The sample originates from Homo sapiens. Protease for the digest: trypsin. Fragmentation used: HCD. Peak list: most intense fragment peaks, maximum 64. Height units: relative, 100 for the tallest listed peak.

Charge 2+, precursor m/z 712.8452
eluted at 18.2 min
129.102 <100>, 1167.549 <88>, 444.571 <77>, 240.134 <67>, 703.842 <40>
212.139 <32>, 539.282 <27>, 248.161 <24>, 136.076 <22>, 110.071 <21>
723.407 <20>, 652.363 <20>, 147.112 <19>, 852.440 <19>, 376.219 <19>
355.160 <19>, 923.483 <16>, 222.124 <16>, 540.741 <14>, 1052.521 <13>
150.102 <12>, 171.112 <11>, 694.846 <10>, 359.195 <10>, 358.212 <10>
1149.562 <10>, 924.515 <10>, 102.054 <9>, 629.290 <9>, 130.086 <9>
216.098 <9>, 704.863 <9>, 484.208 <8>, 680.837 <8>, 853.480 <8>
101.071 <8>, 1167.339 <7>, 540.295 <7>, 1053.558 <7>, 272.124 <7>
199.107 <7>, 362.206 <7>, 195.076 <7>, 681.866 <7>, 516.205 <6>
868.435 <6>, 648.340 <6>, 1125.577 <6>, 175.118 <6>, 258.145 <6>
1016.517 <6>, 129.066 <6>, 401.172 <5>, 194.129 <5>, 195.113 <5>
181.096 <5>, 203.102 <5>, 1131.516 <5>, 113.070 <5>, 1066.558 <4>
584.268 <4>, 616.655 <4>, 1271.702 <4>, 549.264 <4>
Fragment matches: y(1)+ = 147.11, y(2)+ = 248.16, y(3)+ = 376.22, y(4)+ = 539.28, y(5)+ = 652.36, y(6)+ = 723.41, y(6)++ = 362.21, y(7)+ = 852.44, y(8)+ = 923.48, y(9)+ = 1052.52, y(10)+ = 1167.55, b(2)+ = 258.15, y(1)-H2O+ = 129.10, y(1)-NH3+ = 130.09, y(3)-H2O+ = 358.21, y(3)-NH3+ = 359.20, b(2)-H2O+ = 240.13, b(3)-H2O+ = 355.16, b(4)-H2O+ = 484.21, a(1)+ = 102.05, prec-H2O++ = 703.84, int(AEA) = 272.12, immonium Q = 101.07, immonium Y = 136.08
Assignment: (+42.01)-SKDEAEALYQTK, probability 0.99
Modified residues: acetylation on the N-terminus
Elemental formula: C61H97N15O24
Backbone bonds with an ion: 10 of 11
Source protein: Keratin, type II cytoskeletal 1b (KRT77, Q7Z794)
Species: Homo sapiens
Measured neutral mass: 1423.676 Da
Residues whose order the peaks leave open: S1-K2